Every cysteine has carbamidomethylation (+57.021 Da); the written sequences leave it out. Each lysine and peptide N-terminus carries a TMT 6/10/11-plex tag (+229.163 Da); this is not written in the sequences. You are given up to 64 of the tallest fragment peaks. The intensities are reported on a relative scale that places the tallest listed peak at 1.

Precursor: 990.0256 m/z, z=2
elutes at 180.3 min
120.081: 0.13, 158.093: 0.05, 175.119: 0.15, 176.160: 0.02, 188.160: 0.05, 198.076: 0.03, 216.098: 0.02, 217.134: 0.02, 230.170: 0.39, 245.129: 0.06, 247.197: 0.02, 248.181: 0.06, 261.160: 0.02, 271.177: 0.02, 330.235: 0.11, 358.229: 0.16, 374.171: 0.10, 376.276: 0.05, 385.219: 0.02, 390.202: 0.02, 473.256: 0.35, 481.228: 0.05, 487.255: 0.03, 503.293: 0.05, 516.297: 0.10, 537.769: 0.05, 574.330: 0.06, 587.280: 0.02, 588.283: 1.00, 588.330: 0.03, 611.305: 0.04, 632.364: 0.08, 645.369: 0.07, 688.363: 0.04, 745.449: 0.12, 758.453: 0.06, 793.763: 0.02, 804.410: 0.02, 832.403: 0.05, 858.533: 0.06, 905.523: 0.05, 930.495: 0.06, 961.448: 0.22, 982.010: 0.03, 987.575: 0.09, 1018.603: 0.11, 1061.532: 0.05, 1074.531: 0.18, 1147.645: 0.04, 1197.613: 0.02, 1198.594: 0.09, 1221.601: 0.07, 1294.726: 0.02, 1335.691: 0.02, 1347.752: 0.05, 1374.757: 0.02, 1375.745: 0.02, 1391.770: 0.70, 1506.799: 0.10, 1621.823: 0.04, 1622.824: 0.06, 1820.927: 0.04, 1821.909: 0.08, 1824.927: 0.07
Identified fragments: 175.119 is y1, 503.293 is y4, 574.330 is y5, 645.369 is y6, 758.453 is y7, 905.523 is y8, 1018.603 is y9, 1147.645 is y10, 1294.726 is y11, 1391.770 is y12, 1506.799 is y13, 1621.823 is y14, 358.229 is b1, 473.256 is b2, 588.283 is b3, 832.403 is b5, 961.448 is b6, 1074.531 is b7, 1221.601 is b8, 158.093 is y1-17, 271.177 is y2-17, 385.219 is y3-17, 330.235 is a1, 804.410 is a5, 216.098 is internal TN, 217.134 is internal PF-28, 245.129 is internal PF, 261.160 is internal LF, 374.171 is internal PFE, 390.202 is internal FEL, 487.255 is internal PFEL, 120.081 is imm(F), 230.170 is cleaved tag, 1622.824 is y14+i
Plausible peptides:
  QDDPFELFIAATNIR (99%)
Molecular formula: C87[13C]4H140N21[15N]O27 | Precursor mass error: +0.2 ppm | Share of listed intensity explained: 75% | Backbone bonds with an ion: 12 of 14 | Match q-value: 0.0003 | Protein: RNA cytidine acetyltransferase (NAT10, Q9H0A0) | Protein's organism: Homo sapiens | Neutral mass: 1978.037 Da | Residues the ladder does not order: T12-I14

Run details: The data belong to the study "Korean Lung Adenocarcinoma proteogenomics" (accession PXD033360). Species sampled: Homo sapiens. Sample details: material: lung tissue; clinical group: never-smoker lung adenocarcinoma without EGFR or ALK alteration; extract: tryptic peptides, high-pH reversed-phase fraction, global proteome; fraction: 23. Protease: trypsin. Tandem mass spectra were obtained on Q Exactive by means of HCD fragmentation.